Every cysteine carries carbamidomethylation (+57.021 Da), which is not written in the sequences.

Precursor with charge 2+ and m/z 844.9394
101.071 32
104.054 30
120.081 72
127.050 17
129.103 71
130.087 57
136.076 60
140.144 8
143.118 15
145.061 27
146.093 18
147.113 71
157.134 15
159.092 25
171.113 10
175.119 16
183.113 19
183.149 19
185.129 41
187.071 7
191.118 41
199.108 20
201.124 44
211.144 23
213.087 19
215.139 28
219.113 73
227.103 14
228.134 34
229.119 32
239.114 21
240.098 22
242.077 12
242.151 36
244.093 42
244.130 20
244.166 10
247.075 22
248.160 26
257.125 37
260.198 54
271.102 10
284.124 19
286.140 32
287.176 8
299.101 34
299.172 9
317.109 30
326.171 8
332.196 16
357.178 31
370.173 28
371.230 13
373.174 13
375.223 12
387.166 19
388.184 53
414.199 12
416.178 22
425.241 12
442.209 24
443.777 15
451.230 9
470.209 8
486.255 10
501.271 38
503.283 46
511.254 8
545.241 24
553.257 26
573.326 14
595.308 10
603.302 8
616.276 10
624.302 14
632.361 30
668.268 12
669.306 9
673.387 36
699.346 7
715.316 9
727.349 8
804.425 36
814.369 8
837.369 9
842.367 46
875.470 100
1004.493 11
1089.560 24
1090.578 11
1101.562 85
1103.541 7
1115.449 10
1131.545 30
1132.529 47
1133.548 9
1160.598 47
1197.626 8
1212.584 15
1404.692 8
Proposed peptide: FAIQQPEGWSGIDIK, high, 99%
Formula: C78H117N19O23; Theoretical neutral mass: 1687.8570 Da; Mass error: +4.3 ppm; Intensity explained: 33%; Bonds covered: 9 of 14; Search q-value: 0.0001; Protein match: Uncharacterized protein (HMPREF9195_00888, A0AA87NR89); Location: 323-337
Peak labels:
101.071: immonium Q
120.081: immonium F
129.103: y(1)-H2O
130.087: y(1)-NH3
147.113: y(1)
159.092: immonium W
191.118: a(2)
219.113: b(2)
260.198: y(2)
284.124: internal-PEG
286.140: internal-GID
332.196: b(3)
373.174: internal-SGID
375.223: y(3)
632.361: y(6)
875.470: y(8)
1004.493: y(9)
1101.562: y(10)
1212.584: y(11)-NH3

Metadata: Sample details: material: cell pellet. Enzyme used for proteolysis: trypsin. Data acquired on Q Exactive.